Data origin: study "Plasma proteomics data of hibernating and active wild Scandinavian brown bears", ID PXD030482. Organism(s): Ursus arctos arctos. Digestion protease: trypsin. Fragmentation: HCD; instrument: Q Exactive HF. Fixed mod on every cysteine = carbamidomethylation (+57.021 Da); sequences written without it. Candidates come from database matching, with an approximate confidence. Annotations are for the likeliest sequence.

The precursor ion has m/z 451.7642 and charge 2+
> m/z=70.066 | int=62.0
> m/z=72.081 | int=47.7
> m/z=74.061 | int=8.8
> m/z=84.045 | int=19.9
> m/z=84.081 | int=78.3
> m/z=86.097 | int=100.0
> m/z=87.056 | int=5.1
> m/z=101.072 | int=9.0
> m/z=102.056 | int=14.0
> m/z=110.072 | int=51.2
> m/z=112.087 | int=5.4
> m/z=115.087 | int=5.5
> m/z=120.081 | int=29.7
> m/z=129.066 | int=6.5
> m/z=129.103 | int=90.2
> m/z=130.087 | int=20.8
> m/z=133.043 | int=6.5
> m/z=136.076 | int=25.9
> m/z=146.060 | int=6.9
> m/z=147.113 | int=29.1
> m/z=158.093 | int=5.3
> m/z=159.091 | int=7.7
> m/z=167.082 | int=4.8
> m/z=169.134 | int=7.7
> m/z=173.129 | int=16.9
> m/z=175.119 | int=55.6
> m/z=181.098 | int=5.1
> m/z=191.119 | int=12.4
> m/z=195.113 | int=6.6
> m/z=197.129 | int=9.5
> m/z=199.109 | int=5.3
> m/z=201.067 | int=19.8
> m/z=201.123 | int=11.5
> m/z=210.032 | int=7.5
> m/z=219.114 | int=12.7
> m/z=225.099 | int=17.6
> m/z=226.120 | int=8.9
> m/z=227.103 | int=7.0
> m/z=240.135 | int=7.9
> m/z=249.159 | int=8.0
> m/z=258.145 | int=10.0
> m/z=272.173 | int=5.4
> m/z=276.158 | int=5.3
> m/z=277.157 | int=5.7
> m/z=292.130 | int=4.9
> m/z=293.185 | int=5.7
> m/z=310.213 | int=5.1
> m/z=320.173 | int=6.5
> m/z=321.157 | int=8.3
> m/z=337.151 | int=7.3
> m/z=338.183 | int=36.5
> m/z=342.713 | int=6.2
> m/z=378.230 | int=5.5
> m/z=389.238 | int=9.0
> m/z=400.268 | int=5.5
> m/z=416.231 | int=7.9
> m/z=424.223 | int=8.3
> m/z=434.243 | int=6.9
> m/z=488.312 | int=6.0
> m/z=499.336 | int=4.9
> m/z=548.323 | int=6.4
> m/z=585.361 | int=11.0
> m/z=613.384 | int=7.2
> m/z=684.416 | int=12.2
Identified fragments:
  70.066 imm P
  72.081 imm V
  84.081 imm K-17
  87.056 imm N
  112.087 imm R-17
  120.081 imm F
  158.093 y1-17
  175.119 y1
  191.119 a2
  219.114 b2
  272.173 y2
  342.713 y6^2+
  378.230 y7^2+
  400.268 y3
  499.336 y4
  613.384 y5
  684.416 y6
Peptide call: FAANVKPR
Est. probability: 0.99
Precursor mass error: +0.5 ppm
Matched intensity: 34%
Source protein: N-acetylmuramoyl-L-alanine amidase (PGLYRP2, A0A8M1FXX5)
Protein positions: 538-545
Residues the ladder does not order: none